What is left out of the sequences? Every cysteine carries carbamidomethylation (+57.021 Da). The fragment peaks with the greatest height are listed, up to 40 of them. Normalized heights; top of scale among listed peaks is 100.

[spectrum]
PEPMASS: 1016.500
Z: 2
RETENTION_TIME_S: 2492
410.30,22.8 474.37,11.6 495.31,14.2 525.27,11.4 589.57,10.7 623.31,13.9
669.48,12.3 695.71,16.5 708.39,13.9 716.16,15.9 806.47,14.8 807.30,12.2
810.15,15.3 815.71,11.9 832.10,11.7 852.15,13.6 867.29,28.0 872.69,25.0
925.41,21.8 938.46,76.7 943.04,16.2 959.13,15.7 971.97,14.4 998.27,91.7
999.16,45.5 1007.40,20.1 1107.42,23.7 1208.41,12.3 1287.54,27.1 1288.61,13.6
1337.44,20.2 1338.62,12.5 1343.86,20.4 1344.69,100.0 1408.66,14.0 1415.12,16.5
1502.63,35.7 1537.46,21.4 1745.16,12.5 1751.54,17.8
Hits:
  GVMGGQSAGPQHTEAETIQK[Label:13C(6)] (0.99)
Modifications: a heavy SILAC label on K20
Molecular formula: C77[13C]6H136N26O31S
Monoisotopic mass: 2030.9787 Da
Share of listed intensity explained: 53%
Cleavages seen: 13 of 19
Source protein: General vesicular transport factor p115 (Uso1, Q9Z1Z0)
Measured neutral mass: 2030.985 Da
Annotation:
* 495.31 = y_4
* 925.41 = y_8
* 1287.54 = y_11 +PQH
* 1344.69 = y_12 +G
* 708.39 = y_13^2 +A
* 1502.63 = y_14 +S
* 815.71 = y_15^2 +Q
* 872.69 = y_17^2 +GG
* 938.46 = y_18^2 +M
* 1107.42 = b_12
* 1208.41 = b_13 +T
* 1337.44 = b_14 +E
* 669.48 = b_14^2
* 1408.66 = b_15 +A
* 1537.46 = b_16 +E
* 1751.54 = b_18 +TI
* 1007.40 = p-H2O^2
* 1288.61 = y_11+i
* 1338.62 = b_14+i

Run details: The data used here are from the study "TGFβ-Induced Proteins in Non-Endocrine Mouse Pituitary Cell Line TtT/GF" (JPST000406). Sample origin: Mus musculus. Recorded for this sample: strain: TtT/GF; material: cultured cells; silac mix: vehicle (light) and SB431542 TGFβ receptor I inhibitor (heavy); fraction: fraction 9. Digestion protease: trypsin. The instrument was LTQ Orbitrap. Fragment tolerance: 0.5 m/z.